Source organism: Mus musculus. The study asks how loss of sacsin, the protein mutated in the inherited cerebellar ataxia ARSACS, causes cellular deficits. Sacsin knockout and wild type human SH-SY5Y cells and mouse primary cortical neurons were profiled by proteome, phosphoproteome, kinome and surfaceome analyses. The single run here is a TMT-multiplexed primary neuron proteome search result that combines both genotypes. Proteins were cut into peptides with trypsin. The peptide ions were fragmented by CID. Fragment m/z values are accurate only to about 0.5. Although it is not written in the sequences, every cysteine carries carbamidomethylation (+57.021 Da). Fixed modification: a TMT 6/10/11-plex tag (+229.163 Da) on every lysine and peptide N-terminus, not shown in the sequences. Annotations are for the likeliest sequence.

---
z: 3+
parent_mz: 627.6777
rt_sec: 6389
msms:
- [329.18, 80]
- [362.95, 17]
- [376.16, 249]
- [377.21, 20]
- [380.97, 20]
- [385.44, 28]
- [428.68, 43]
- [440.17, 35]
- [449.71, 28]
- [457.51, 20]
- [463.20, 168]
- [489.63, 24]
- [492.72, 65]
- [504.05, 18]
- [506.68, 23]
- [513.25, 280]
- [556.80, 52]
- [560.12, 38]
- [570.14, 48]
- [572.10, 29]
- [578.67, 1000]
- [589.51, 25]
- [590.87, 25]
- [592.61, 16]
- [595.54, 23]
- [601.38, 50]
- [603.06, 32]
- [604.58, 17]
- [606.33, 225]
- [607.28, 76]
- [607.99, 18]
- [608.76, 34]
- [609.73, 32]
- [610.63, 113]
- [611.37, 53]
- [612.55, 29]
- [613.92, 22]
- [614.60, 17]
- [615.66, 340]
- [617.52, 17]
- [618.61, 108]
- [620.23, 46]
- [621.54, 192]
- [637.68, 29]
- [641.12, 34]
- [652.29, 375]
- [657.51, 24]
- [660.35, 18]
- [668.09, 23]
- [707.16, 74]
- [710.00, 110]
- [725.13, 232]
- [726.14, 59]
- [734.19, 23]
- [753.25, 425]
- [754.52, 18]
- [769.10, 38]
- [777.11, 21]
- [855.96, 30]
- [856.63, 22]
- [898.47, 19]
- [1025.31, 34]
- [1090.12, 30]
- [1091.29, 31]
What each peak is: 329.18 -> b1, 376.16 -> y1, 377.21 -> y1 iso1, 463.20 -> y2, 492.72 -> y6²⁺, 513.25 -> b7²⁺, 556.80 -> y7²⁺, 578.67 -> b8²⁺, 621.54 -> parent-H2O³⁺, 652.29 -> b9²⁺, 710.00 -> b10²⁺, 725.13 -> y4, 726.14 -> y4 iso1, 753.25 -> b11²⁺
Potential peptides:
1. VPELTQQMFDSK: 0.99
Modifications: only the fixed ones
Monoisotopic mass: 1880.0119 Da
Mass error: -0.4 ppm
Cleavages seen: 8 of 11
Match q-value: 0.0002
Specificity: one end was not made by the enzyme
Residues whose order the peaks leave open: P2-T5